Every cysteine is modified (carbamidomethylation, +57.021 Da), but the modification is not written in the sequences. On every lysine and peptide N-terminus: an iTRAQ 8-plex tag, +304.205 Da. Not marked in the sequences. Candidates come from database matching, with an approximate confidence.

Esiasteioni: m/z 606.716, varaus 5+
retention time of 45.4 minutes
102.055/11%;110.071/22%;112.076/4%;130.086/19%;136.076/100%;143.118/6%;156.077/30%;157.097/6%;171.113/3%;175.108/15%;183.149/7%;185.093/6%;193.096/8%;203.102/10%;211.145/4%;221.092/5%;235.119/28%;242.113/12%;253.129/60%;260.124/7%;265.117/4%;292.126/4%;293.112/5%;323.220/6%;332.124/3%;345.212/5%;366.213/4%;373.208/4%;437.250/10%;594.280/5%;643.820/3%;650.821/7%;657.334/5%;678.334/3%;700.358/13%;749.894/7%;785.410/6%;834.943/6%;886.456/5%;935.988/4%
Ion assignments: 156.08 [y1 +H], 253.13 [y2 +P], 366.21 [y3 +L], 437.25 [y4 +A], 657.33 [y6 +GY], 886.46 [b15^2], 935.99 [b16^2 +V], 235.12 [y2-18], 678.33 [y12-17^2], 143.12 [internal GI-28], 157.10 [internal GV], 171.11 [internal GI], 183.15 [internal PI-28], 193.10 [internal GY-28], 211.15 [internal PI], 221.09 [internal GY], 265.12 [internal YE-28], 292.13 [internal GYA], 293.11 [internal YE], 102.06 [immonium E], 110.07 [immonium H], 136.08 [immonium Y]
Likeliest peptide: TTGIVLDSGDGVTHNVPIYEGYALPH (prob. 90%)
Explained intensity: 71%
Bond coverage: 7 of 25
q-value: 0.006
Measured neutral mass: 3028.544 Da

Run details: The proteins underwent trypsin digestion. Source instrument: Q Exactive.